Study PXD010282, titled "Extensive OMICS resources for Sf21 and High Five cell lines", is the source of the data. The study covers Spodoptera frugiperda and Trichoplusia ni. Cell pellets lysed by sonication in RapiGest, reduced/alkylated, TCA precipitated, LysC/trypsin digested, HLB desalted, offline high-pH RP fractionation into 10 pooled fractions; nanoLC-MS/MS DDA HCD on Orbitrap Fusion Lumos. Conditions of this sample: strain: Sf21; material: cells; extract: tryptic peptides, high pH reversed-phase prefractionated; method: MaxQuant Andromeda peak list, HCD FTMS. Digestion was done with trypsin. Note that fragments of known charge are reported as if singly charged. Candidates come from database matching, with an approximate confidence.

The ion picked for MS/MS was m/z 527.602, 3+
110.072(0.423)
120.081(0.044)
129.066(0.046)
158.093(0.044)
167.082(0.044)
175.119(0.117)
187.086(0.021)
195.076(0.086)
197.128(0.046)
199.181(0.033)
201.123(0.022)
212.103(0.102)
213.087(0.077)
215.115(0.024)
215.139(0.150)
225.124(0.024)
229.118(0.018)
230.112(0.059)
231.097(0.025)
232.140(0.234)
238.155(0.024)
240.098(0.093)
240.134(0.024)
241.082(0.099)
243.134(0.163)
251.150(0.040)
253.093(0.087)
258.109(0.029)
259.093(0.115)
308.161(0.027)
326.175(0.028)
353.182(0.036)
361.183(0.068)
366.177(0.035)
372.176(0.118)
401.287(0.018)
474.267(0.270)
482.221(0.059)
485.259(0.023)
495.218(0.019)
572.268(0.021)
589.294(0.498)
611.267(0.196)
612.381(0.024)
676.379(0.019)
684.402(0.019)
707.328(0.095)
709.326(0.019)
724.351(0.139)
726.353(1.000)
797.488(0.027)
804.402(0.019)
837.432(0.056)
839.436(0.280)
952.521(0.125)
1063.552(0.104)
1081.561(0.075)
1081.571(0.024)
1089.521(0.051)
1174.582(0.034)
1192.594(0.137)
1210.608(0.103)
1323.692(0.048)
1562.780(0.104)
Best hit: QELEELLHDLEGR - confident, 99%
Mods: none | Elemental formula: C67H109N19O25 | Intensity explained: 84% | Observed mass: 1579.784 Da | Order not fixed by the main ion series: Q1-E2
Ions assigned: 726.353 y6; 589.294 y5; 110.072 imm(H); 839.436 y7; 474.267 y4; 232.140 y2; 611.267 b5-18; 243.134 int. EL; 215.139 int. EL-28; 724.351 b6-18; 1192.594 y10-18; 952.521 y8; 372.176 int. ELE; 175.119 y1; 259.093 int. EE; 1063.552 y9-18; 1210.608 y10; 241.082 b2-17; 240.098 b2-18; 253.093 int. HD; 1081.561 y9; 361.183 y3; 482.221 b4-18; 230.112 a2; 837.432 b7-18; 1089.521 b9-18; 1323.692 y11; 158.093 y1-17; 251.150 int. LH; 353.182 b3-18; 366.177 int. LHD; 258.109 b2; 231.097 int. EE-28; 225.124 int. EL-18; 215.115 y2-17; 485.259 int. LEEL; 201.123 int. DL-28; 572.268 y5-17; 709.326 y6-17; 495.218 int. HDLE; 229.118 int. DL